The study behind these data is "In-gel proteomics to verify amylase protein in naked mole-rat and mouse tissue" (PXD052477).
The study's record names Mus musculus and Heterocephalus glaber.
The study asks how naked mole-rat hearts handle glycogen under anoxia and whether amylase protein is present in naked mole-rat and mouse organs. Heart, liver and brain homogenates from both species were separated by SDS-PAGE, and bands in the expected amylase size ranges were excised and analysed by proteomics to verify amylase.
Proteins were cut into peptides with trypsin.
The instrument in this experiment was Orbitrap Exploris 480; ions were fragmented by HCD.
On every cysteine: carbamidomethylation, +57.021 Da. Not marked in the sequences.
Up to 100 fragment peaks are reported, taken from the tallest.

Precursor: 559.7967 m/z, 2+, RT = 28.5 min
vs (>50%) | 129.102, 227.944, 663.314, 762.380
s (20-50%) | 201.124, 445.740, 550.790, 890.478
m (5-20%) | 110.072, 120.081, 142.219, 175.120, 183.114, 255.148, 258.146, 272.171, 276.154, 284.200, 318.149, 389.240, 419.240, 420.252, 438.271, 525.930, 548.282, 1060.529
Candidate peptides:
- EVKVDEFPR 0.99
Calculated mass: 1117.5768 Da
Precursor error: +1.9 ppm
Backbone bonds with an ion: 7 of 8
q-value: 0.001
Measured neutral mass: 1117.579 Da
Assigned peaks: 120.081 imm F, 175.120 y1, 201.124 a2, 255.148 y2-NH3, 272.171 y2, 419.240 y3, 438.271 b4-H2O, 445.740 y7^2, 548.282 y4, 550.790 precursor-H2O^2, 663.314 y5, 762.380 y6, 890.478 y7